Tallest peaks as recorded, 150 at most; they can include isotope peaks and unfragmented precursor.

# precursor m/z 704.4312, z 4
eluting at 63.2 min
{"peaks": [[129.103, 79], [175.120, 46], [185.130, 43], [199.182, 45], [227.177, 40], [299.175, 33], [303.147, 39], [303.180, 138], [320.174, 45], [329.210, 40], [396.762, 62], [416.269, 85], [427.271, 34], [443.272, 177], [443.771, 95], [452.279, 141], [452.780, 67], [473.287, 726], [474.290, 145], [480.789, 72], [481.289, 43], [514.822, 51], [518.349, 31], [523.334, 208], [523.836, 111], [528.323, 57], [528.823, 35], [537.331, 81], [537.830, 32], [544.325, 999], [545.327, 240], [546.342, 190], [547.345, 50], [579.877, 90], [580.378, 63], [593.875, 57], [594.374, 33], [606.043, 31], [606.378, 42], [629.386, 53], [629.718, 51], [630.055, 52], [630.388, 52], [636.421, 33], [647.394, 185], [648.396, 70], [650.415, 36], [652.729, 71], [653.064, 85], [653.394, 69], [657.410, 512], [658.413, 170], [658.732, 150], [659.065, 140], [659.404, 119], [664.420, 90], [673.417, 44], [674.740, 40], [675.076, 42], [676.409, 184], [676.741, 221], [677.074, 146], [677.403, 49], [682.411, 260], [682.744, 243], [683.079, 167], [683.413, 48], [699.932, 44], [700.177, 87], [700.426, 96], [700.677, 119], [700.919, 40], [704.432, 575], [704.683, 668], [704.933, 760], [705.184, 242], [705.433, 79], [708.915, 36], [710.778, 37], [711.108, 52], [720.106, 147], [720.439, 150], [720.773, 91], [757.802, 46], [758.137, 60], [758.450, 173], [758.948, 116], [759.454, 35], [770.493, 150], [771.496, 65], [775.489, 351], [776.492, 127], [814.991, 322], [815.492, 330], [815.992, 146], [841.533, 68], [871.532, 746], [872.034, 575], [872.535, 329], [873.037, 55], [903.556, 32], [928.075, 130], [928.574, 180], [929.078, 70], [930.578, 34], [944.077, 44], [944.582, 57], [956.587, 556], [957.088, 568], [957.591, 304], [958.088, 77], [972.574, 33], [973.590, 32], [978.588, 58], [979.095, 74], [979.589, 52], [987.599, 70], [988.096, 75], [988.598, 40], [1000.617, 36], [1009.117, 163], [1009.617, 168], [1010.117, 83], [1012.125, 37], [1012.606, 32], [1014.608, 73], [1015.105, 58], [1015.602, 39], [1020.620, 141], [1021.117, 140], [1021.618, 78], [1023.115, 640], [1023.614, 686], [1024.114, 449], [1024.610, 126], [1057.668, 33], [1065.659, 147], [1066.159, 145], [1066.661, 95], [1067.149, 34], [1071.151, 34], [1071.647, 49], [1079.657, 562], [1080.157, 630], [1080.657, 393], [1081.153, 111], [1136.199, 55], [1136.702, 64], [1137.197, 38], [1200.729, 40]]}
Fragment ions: 175.120 = y(1), 185.130 = int(AL), 199.182 = int(LI-CO), 227.177 = int(LI), 299.175 = int(QGI), 303.147 = b(2)-NH3, 303.180 = y(3), 320.174 = b(2), 329.210 = y(7)++, 416.269 = y(4), 427.271 = int(KQGI), 443.272 = b(7)-H2O++, 443.771 = b(7)-H2O++ isotope, 452.279 = b(7)++, 452.780 = b(7)++ isotope, 473.287 = y(5), 474.290 = y(5) isotope, 480.789 = b(8)++, 481.289 = b(8)++ isotope, 518.349 = a(4), 528.323 = b(9)-H2O++, 528.823 = b(9)-H2O++ isotope, 537.331 = b(9)++, 537.830 = b(9)++ isotope, 544.325 = y(6), 545.327 = y(6) isotope, 546.342 = b(4), 547.345 = b(4) isotope, 593.875 = b(10)++, 594.374 = b(10)++ isotope, 606.043 = b(15)+++, 606.378 = b(15)+++ isotope, 629.386 = b(5)-H2O, 647.394 = b(5), 648.396 = b(5) isotope, 650.415 = b(11)++, 657.410 = y(7), 658.413 = y(7) isotope, 658.732 = b(17)+++, 659.065 = b(17)+++ isotope, 659.404 = b(17)+++ 2nd isotope, 682.411 = b(18)+++, 682.744 = b(18)+++ isotope, 683.079 = b(18)+++ 2nd isotope, 683.413 = b(18)+++ 3rd isotope, 699.932 = precursor-H2O++++, 700.177 = precursor-NH3++++, 700.426 = precursor-NH3++++ isotope, 700.677 = precursor-NH3++++ 2nd isotope, 704.432 = precursor++++, 704.683 = precursor++++ isotope, 704.933 = precursor++++ 2nd isotope, 705.184 = precursor++++ 3rd isotope, 708.915 = y(14)++, 720.106 = b(19)+++, 720.439 = b(19)+++ isotope, 720.773 = b(19)+++ 2nd isotope, 757.802 = b(20)+++, 758.137 = b(20)+++ isotope, 758.450 = y(15)++, 758.948 = y(15)++ isotope, 759.454 = y(15)++ 2nd isotope, 770.493 = y(8), 771.496 = y(8) isotope, 775.489 = b(6), 776.492 = b(6) isotope, 814.991 = y(16)++, 815.492 = y(16)++ isotope, 815.992 = y(16)++ 2nd isotope, 841.533 = y(9), 871.532 = y(17)++, 872.034 = y(17)++ isotope, 872.535 = y(17)++ 2nd isotope, 873.037 = y(17)++ 3rd isotope, 903.556 = b(7), 928.075 = y(18)++, 928.574 = y(10), 944.077 = b(16)++, 944.582 = b(16)++ isotope, 956.587 = y(19)++, 957.088 = y(19)++ isotope, 957.591 = y(19)++ 2nd isotope, 958.088 = y(19)++ 3rd isotope, 978.588 = b(17)-H2O++, 979.095 = b(17)-H2O++ isotope, 979.589 = b(17)-H2O++ 2nd isotope, 987.599 = b(17)++, 988.096 = b(17)++ isotope, 988.598 = b(17)++ 2nd isotope, 1014.608 = b(18)-NH3++, 1015.105 = b(18)-NH3++ isotope, 1015.602 = b(18)-NH3++ 2nd isotope, 1020.620 = y(20)++, 1021.117 = y(20)++ isotope, 1021.618 = y(20)++ 2nd isotope, 1023.115 = b(18)++, 1023.614 = b(18)++ isotope, 1024.114 = b(18)++ 2nd isotope, 1024.610 = b(18)++ 3rd isotope, 1071.151 = b(19)-NH3++, 1071.647 = b(19)-NH3++ isotope, 1079.657 = b(19)++, 1080.157 = b(19)++ isotope, 1080.657 = b(19)++ 2nd isotope, 1081.153 = b(19)++ 3rd isotope, 1136.199 = b(20)++, 1136.702 = b(20)++ isotope, 1137.197 = b(20)++ 2nd isotope
Best hit: YRLITKQGILLVRFNASALLAGLGAR - very strong
Chemical formula: C129H220N38O32; Theoretical neutral mass: 2813.6756 Da; Error: +7.1 ppm; Intensity explained: 86%; From protein: Probable N-acetyltransferase 16 (NAT16, Q8N8M0); Location: 173-198; Stretches of unproven order: Y1-R2, R13-N15, G24-A25

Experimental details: The sample was taken from Homo sapiens. The protease used was trypsin. Fragmentation: HCD.